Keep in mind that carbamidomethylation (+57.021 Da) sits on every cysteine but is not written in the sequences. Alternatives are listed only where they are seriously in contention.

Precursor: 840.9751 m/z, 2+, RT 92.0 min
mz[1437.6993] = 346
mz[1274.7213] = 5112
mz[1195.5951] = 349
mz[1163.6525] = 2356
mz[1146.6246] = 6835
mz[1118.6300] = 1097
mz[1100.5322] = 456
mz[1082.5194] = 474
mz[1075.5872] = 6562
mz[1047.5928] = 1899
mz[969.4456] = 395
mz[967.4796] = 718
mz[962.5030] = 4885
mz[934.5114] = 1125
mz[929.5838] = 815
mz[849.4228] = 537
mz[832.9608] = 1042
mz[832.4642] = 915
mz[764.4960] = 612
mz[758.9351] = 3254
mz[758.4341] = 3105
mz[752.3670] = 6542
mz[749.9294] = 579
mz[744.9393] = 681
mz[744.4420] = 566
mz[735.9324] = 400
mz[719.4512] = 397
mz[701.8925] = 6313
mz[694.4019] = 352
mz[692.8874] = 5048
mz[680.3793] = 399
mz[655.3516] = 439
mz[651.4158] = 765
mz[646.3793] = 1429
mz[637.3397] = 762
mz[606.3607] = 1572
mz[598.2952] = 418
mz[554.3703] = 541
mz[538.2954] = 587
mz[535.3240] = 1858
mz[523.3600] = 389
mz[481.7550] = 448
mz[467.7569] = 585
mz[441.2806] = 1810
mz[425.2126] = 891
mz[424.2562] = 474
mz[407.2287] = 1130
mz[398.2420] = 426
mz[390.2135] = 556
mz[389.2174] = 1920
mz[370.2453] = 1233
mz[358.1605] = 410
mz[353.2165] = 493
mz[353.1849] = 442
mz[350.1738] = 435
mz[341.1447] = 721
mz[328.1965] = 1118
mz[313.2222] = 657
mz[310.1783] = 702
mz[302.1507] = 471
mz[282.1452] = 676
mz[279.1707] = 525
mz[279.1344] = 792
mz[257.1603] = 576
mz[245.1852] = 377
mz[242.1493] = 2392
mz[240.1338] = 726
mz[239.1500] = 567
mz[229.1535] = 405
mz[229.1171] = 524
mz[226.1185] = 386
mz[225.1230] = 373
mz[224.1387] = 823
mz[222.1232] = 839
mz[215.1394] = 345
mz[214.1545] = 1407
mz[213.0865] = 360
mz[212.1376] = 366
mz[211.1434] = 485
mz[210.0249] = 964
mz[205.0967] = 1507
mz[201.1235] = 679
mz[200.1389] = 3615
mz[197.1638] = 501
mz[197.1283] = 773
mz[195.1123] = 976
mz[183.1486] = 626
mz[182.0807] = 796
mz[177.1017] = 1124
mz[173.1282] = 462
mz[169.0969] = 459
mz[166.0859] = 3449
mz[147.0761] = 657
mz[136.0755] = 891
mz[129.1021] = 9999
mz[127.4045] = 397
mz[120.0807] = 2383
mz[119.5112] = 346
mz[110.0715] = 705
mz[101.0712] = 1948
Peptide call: (-17.03)-QAVAQRDPIIAKQLF - confident
Calculated monoisotopic mass: 1679.9359 Da | Error: -0.1 ppm | Backbone bonds with an ion: 11 of 14 | Species: Homo sapiens | Observed mass: 1679.936 Da | Residues the ladder does not order: Q1-V3, Q5-R6
Peak identities:
m/z 166.09: y1
m/z 279.17: y2
m/z 407.23: y3
m/z 535.32: y4
m/z 606.36: y5
m/z 719.45: y6
m/z 929.58: y8
m/z 282.15: b3
m/z 353.18: b4
m/z 637.34: b6
m/z 752.37: b7
m/z 849.42: b8
m/z 425.21: b8 2+
m/z 962.50: b9
m/z 481.76: b9 2+
m/z 1075.59: b10
m/z 538.30: b10 2+
m/z 1146.62: b11
m/z 1274.72: b12
m/z 701.89: b13 2+
m/z 758.43: b14 2+
m/z 389.22: y3-H2O
m/z 692.89: b13-H2O 2+
m/z 934.51: a9
m/z 1047.59: a10
m/z 1118.63: a11
m/z 832.46: precursor-NH3 2+
m/z 183.15: int PI-CO
m/z 200.14: int AK
m/z 211.14: int PI
m/z 213.09: int DP
m/z 214.15: int QL-CO
m/z 242.15: int QL
m/z 257.16: int KQ
m/z 313.22: int IAK
m/z 328.20: int AKQ
m/z 370.25: int KQL
m/z 441.28: int IAKQ
m/z 523.36: int PIIAK
m/z 651.42: int PIIAKQ
m/z 101.07: imm Q
m/z 120.08: imm F
m/z 758.94: b14 2+ iso1
m/z 832.96: precursor-NH3 2+ iso1

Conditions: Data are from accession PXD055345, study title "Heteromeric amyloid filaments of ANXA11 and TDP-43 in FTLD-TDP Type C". Sample from Homo sapiens. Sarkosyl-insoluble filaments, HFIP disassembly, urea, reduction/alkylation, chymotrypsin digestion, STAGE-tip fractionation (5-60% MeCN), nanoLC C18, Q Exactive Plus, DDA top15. The sample: material: prefrontal cortex, sarkosyl-insoluble filament extract; clinical group: FTLD-TDP type C; extract: sarkosyl-insoluble, chymotrypsin digest; fraction: 1. Digest: chymotrypsin. Spectra from Q Exactive Plus, fragmentation method HCD.